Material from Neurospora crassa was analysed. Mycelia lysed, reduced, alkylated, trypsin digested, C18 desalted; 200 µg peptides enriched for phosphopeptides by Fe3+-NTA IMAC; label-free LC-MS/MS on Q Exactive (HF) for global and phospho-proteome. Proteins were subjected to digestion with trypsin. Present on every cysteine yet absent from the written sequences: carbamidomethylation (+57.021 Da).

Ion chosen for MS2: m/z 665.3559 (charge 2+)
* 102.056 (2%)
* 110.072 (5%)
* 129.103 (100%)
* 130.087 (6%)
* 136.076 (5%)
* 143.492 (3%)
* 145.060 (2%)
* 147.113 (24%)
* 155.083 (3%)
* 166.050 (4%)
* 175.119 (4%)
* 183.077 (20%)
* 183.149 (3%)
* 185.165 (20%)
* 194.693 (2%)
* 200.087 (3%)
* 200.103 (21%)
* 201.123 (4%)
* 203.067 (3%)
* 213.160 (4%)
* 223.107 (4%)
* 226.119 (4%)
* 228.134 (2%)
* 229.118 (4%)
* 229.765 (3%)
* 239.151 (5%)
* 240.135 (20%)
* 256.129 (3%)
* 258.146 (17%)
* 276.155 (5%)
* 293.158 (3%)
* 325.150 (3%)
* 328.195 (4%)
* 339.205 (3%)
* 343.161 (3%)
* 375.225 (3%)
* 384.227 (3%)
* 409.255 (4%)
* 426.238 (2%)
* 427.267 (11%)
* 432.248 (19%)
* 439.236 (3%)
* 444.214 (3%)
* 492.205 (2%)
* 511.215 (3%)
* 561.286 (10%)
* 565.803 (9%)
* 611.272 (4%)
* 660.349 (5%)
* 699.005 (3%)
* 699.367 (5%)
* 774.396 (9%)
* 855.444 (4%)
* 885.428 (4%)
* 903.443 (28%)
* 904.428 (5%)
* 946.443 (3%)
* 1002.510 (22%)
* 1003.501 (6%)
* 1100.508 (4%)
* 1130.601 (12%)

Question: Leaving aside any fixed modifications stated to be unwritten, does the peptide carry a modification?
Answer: The answer is no.

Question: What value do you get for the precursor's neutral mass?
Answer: 1328.697 Da, which is the difference m/z − 1.00728 multiplied by 2.

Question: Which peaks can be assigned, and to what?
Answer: 102.056 imm(E), 129.103 y1-H2O, 130.087 y1-NH3, 147.113 y1, 183.077 b2-NH3, 200.103 b2, 201.123 internal VE-CO, 229.118 internal VE, 258.146 y2-H2O, 276.155 y2, 325.150 internal VEN-H2O, 328.195 b3, 343.161 internal VEN, 375.225 y3, 409.255 b4-H2O, 427.267 b4, 432.248 y4, 561.286 y5, 565.803 y10++, 660.349 y6, 774.396 y7, 885.428 y8-H2O, 903.443 y8, 1002.510 y9, 1130.601 y10

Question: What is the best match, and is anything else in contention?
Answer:
#1 AQKVENVEGVEK, probability 0.99

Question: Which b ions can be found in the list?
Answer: b2, b3 and b4.

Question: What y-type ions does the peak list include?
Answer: y1, y2, y3, y4, y5, y6, y7, y8, y9 and y10.

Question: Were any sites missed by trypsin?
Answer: 1, on the C-terminal side of K3.

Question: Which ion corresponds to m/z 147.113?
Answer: The ion y1 accounts for m/z 147.113: the last residue (K), charge 1+.